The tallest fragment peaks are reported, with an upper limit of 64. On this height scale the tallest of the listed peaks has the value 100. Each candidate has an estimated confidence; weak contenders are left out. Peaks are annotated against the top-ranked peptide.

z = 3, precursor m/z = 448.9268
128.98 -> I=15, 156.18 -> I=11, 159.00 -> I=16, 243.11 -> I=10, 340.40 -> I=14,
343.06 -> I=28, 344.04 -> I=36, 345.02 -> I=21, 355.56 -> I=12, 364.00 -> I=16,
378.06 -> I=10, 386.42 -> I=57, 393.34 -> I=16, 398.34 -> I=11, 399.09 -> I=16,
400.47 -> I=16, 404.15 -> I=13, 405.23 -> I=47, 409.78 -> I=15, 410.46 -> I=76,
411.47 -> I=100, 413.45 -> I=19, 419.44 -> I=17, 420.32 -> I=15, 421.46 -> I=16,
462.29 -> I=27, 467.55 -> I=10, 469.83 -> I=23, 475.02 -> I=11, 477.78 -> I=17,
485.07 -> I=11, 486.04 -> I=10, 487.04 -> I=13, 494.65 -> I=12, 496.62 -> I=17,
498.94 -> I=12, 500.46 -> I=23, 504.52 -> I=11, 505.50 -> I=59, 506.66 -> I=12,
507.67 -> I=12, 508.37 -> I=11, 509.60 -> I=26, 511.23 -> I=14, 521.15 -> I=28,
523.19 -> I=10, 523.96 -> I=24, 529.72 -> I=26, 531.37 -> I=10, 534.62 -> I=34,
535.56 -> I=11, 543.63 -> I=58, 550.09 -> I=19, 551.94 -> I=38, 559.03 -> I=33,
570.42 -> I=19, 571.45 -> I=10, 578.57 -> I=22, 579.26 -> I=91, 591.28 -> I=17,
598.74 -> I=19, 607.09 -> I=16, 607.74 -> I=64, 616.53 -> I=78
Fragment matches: 462.29 y4, 543.63 b9++, 591.28 y5, 607.74 b10++
Rank 1: DKRLQLEMAKL (prob. 90%)
Elemental formula: C58H105N17O17S
Mass error: -0.7 ppm
Measured neutral mass: 1343.759 Da
Order not shown by the fragments: D1-L6, M8-A9

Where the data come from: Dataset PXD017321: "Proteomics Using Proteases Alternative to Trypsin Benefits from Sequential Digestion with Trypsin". Organism: Schizosaccharomyces pombe OY26. Sample details: strain: oy26; material: whole cell lysate; extract: in-gel digest with AspN. Proteolytic enzyme: Asp-N. Tandem mass spectra were obtained on LTQ Orbitrap Elite by means of CID fragmentation. The fragment scans are low resolution (about ±0.5 m/z).